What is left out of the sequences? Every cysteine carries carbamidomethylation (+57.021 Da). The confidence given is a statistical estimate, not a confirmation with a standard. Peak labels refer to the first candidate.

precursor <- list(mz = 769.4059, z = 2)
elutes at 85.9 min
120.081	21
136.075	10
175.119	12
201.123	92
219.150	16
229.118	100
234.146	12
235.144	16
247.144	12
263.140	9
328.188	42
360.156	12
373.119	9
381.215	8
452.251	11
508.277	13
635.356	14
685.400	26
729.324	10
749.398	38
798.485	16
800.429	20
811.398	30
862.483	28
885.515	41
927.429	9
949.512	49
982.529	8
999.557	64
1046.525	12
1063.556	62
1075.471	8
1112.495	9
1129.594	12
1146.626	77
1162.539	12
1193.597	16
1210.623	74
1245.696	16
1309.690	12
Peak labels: [(229.118, "b(2)"), (201.123, "a(2)"), (1146.626, "y(10)-CH4SO"), (1210.623, "y(10)"), (999.557, "y(9)-CH4SO"), (1063.556, "y(9)"), (949.512, "y(8)"), (328.188, "b(3)"), (885.515, "y(8)-CH4SO"), (749.398, "y(6)"), (862.483, "y(7)"), (685.400, "y(6)-CH4SO"), (120.081, "imm F"), (798.485, "y(7)-CH4SO"), (1245.696, "y(11)-CH4SO"), (1193.597, "y(10)-NH3"), (219.150, "internal-VF-CO"), (635.356, "y(5)"), (247.144, "internal-VF"), (1309.690, "y(11)"), (1046.525, "y(9)-NH3"), (175.119, "y(1)")]
Leading candidate: DIVFNSLNTM[Oxidation]VLR - 0.99
Theoretical neutral mass: 1536.7970 Da
Share of listed intensity explained: 79%
Bonds covered: 8 of 12
Protein: Rhoptry neck protein RON3 (RON3, S8EX30)
Protein positions: 959-971
Organism: Toxoplasma gondii
Order not shown by the fragments: D1-I2, T9-L12
Looks chimeric with: ETCAATLEAASSGEDPFDAFSK [z=3] - y(2) 234.146, y(3) 381.215, y(4) 452.251, y(7) 811.398, y(10) 1112.495

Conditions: The material is from Toxoplasma gondii ME49. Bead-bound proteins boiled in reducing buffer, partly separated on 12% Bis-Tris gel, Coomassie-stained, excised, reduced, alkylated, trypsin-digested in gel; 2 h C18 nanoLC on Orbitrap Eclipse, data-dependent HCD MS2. The peptides result from digestion with trypsin. These spectra were measured on Orbitrap Eclipse.